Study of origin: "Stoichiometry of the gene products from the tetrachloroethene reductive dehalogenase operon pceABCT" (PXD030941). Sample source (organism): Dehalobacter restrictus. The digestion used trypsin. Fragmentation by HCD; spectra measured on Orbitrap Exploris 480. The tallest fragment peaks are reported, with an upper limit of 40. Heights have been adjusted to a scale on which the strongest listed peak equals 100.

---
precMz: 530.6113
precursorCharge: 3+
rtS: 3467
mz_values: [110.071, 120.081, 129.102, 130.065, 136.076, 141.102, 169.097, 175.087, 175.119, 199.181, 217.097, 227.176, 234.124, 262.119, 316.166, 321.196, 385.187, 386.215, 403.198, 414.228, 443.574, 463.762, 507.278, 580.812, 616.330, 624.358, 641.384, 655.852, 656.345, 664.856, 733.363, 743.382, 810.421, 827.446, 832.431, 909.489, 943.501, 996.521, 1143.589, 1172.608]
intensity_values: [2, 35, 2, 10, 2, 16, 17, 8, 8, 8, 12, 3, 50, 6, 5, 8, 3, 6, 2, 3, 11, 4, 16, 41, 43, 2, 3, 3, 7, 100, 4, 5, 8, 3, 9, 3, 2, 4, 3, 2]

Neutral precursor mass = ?
The m/z less the proton mass (1.00728), all multiplied by 3, is 1588.812 Da.

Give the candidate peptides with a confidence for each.
NFPAFSVGEVRPNR 99%

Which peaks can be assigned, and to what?
175.12 -> y1, 386.22 -> y3, 641.38 -> y5, 321.20 -> y5^2+, 827.45 -> y7, 414.23 -> y7^2+, 463.76 -> y8^2+, 507.28 -> y9^2+, 580.81 -> y10^2+, 616.33 -> y11^2+, 664.86 -> y12^2+, 443.57 -> y12^3+, 262.12 -> b2, 624.36 -> y5-NH3, 810.42 -> y7-NH3, 909.49 -> y8-NH3, 996.52 -> y9-NH3, 1143.59 -> y10-NH3, 655.85 -> y12-H2O^2+, 656.35 -> y12-NH3^2+, 234.12 -> a2, 141.10 -> int(PA-CO), 169.10 -> int(PA), 316.17 -> int(FPA), 403.20 -> int(PAFS), 120.08 -> Imm-F